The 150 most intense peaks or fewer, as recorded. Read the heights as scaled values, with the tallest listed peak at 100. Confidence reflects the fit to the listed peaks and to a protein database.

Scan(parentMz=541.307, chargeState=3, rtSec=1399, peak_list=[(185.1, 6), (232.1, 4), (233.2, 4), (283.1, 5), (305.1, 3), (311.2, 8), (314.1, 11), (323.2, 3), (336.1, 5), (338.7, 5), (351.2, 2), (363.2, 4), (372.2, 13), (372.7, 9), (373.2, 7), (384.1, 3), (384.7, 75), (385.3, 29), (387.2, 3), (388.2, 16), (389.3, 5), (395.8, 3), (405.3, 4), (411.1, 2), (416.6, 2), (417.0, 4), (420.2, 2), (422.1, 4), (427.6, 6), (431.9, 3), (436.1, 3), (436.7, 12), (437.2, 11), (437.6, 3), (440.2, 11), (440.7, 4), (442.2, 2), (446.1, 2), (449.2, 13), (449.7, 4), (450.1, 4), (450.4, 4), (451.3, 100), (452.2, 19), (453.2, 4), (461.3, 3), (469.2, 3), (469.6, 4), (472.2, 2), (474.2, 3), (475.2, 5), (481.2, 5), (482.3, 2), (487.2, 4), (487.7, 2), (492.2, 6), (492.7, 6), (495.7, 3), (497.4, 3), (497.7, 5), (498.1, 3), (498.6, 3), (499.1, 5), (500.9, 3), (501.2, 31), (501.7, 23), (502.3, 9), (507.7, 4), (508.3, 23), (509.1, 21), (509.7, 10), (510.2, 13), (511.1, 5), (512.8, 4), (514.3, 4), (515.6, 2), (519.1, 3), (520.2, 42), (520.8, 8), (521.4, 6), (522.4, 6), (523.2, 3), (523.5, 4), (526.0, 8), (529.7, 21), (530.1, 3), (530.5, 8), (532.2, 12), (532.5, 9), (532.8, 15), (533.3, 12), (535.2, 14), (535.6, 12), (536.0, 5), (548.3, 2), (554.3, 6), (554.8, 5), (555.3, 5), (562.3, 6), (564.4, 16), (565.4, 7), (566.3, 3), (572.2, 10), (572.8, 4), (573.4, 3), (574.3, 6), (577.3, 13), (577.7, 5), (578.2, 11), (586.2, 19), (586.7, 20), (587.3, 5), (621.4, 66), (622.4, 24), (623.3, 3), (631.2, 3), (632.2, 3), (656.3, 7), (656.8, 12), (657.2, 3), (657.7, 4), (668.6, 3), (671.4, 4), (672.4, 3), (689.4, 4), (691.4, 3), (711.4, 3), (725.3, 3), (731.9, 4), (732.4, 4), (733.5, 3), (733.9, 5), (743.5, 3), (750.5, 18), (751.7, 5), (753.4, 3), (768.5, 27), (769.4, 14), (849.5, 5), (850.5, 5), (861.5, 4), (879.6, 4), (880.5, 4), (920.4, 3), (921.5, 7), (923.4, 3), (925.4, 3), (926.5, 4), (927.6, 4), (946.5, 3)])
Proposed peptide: M(+15.99)YK(+304.21)EEGLK(+304.21)
Probability: 98%
Monoisotopic mass: 1620.9042 Da
Bond coverage: 6 of 7
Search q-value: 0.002
Precursor neutral mass: 1620.899 Da
Interpreted peaks: 372.2 b3(2+) | 436.7 b4(2+) | 440.2 y5(2+) | 451.3 y1 | 452.2 y1 isotope | 501.2 b5(2+) | 520.8 b6-H2O(2+) | 529.7 b6(2+) | 535.6 precursor-H2O(3+) | 564.4 y2 | 565.4 y2 isotope | 577.3 b7-H2O(2+) | 586.7 b7(2+) | 621.4 y3 | 622.4 y3 isotope | 656.8 y6(2+) | 750.5 y4 | 751.7 y4 isotope | 879.6 y5

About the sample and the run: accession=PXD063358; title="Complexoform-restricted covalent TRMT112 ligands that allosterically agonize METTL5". The sample was obtained from Homo sapiens. Conditions of this sample: strain: Ramos; material: cells; extract: streptavidin enrichment of probe-labelled proteins (protein-directed ABPP); method: TMT multiplex, MS3, Orbitrap; multiplexed conditions: DMSO or competitors FWG-1A, FWG-1B, FWG-2A, FWG-2B (50 µM, 3 h) followed by alkyne probes FWG-3A, FWG-3B, FWG-4A, FWG-4B (10 µM, 1 h); fraction: 05. Digestion protease: trypsin. Fragmentation was done with CID. MS2 resolution: low (0.5 m/z tolerance).